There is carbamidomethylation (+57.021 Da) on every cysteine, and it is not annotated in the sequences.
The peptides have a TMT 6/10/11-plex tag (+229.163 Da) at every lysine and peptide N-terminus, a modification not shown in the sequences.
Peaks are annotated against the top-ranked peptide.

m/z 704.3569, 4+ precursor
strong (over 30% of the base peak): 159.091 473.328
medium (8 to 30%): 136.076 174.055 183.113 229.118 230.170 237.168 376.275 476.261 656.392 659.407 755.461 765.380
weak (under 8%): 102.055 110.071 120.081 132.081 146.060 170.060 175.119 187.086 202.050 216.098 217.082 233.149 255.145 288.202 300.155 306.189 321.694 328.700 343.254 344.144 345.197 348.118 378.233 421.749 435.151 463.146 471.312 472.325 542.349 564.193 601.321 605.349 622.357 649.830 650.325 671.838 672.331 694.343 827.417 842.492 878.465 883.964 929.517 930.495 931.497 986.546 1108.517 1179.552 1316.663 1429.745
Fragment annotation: y1+ +K at 376.28, y2+ +P at 473.33, y2++ at 237.17, y3+ +W at 659.41, b1+ +L at 343.25, b2+ +Q at 471.31, b3+ +A at 542.35, b4+ +N at 656.39, b5+ +V at 755.46, b6+ +S at 842.49, b7+ +S at 929.52, b8+ +G at 986.55, b11+ +NTD at 1316.66, b12+ +L at 1429.75, y3-NH3++ at 321.69, internal NT at 216.10, internal TD at 217.08, internal DL at 229.12, internal W[Dioxidation]E at 348.12, internal TDW[Dioxidation] at 435.15, internal DW[Dioxidation]E at 463.15, internal TDW[Dioxidation]E at 564.19, imm(E) at 102.06, imm(Y) at 136.08, imm(W) at 159.09, intact tag at 230.17
Likeliest peptide: LQANVSSGNTDLYTDW[Dioxidation]EWPK
Reliability: more likely than not, 80%
Alternative assignments: anything else (less likely, 20%)

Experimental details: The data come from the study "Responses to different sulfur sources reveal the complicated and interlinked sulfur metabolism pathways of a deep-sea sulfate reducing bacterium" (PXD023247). The sample was obtained from Oceanidesulfovibrio marinus. Sample conditions: run type: fraction series; strain: CS1; material: cells. Digestion enzyme: trypsin. Precursors were fragmented using HCD; instrument: Q Exactive Plus.